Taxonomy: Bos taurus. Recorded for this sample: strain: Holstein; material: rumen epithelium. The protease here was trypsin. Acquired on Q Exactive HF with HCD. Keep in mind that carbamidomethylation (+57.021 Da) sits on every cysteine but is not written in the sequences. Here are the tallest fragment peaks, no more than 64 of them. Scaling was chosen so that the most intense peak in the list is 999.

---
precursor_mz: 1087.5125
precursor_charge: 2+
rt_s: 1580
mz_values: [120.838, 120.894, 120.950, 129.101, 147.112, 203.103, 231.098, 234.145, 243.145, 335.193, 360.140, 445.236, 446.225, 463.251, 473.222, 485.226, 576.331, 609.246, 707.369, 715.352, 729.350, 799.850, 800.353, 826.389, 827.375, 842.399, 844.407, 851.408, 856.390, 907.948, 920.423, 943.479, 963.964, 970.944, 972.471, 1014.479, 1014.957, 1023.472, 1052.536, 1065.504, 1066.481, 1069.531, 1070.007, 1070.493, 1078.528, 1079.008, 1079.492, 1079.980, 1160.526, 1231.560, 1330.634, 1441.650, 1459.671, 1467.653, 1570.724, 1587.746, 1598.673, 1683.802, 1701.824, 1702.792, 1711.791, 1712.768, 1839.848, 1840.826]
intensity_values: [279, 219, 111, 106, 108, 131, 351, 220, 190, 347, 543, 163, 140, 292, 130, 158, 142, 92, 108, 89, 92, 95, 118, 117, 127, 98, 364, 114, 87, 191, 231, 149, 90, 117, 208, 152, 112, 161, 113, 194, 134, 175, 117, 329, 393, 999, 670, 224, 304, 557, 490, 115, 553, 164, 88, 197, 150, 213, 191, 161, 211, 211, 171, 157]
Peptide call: TEELNKEVASNTEMIQTSK + a sodium ion in place of a proton (+21.982 Da) (site open), 90%
Source protein: KRT15 protein (KRT15, Q17QL7) | Organism: Bos taurus
Fragment ions:
129.101 → y1-H2O
147.112 → y1
203.103 → a2
231.098 → b2
234.145 → y2
243.145 → int NK
335.193 → y3
360.140 → b3
445.236 → y4-H2O
446.225 → y4-NH3
463.251 → y4
473.222 → b4
576.331 → y5
707.369 → y6
715.352 → b6
799.850 → b14(2+)
800.353 → b14(2+) 13C
826.389 → b7-H2O
827.375 → b7-NH3
842.399 → y15-H2O(2+)
844.407 → b7
851.408 → y15(2+)
856.390 → b15(2+)
907.948 → y16(2+)
920.423 → b16(2+)
943.479 → b8
963.964 → y17-NH3(2+)
970.944 → b17(2+)
972.471 → y17(2+)
1014.479 → b18(2+)
1078.528 → precursor-H2O(2+)
1079.008 → precursor-NH3(2+)
1160.526 → y10
1231.560 → y11
1330.634 → y12
1441.650 → y13-H2O
1459.671 → y13
1467.653 → b13
1570.724 → y14-NH3
1587.746 → y14
1598.673 → b14
1683.802 → y15-H2O
1701.824 → y15
1711.791 → b15
1839.848 → b16